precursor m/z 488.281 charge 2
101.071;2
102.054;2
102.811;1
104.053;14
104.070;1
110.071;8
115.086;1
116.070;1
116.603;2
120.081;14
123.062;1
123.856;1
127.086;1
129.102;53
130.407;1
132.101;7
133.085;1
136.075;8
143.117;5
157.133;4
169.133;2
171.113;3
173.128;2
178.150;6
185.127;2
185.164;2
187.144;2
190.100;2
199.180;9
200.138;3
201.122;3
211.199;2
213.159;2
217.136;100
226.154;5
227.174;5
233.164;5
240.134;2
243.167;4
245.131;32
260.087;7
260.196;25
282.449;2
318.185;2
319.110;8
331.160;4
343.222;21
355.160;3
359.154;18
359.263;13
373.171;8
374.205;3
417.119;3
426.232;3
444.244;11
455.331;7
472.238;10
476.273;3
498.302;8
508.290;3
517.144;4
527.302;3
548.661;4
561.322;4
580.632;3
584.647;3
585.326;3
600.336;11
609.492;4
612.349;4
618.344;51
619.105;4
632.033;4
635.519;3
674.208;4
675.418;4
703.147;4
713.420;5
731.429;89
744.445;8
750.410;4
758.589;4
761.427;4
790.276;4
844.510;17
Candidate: MLIGSDVKL
Confidence: secure, 99%
Modified residues: none
Molecular formula: C43H78N10O13S
Calculated monoisotopic mass: 974.5471 Da
Share of listed intensity explained: 58%
Backbone bonds with an ion: 7 of 8
Protein: Tetratricopeptide repeat protein 28 (TTC28, Q96AY4)
Location: 1709-1717
Peak labels:
  132.101 y1
  260.196 y2
  359.263 y3
  561.322 y5
  618.344 y6
  731.429 y7
  844.510 y8
  245.131 b2
  243.167 y2-NH3
  600.336 y6-H2O
  713.420 y7-H2O
  217.136 a2
  143.117 IG-CO internal
  171.113 IG internal
  199.180 LI-CO internal
  227.174 LI internal
  260.087 GSD internal
  359.154 GSDV internal
  373.171 IGSD internal
  104.053 imm M

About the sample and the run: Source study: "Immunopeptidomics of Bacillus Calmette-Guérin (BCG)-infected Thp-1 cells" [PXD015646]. Conditions of this sample: organism: Homo sapiens infected with Mycobacterium bovis BCG; strain: THP-1; material: macrophage-like cells (PMA-differentiated); treatment: infection with BCG-GFP; extract: HLA class I-bound peptides (W6/32 immunoprecipitation); fraction: pooled even HPLC fractions. Peptides analyzed as is, no protease digest. For these measurements the instrument was Orbitrap Fusion Lumos.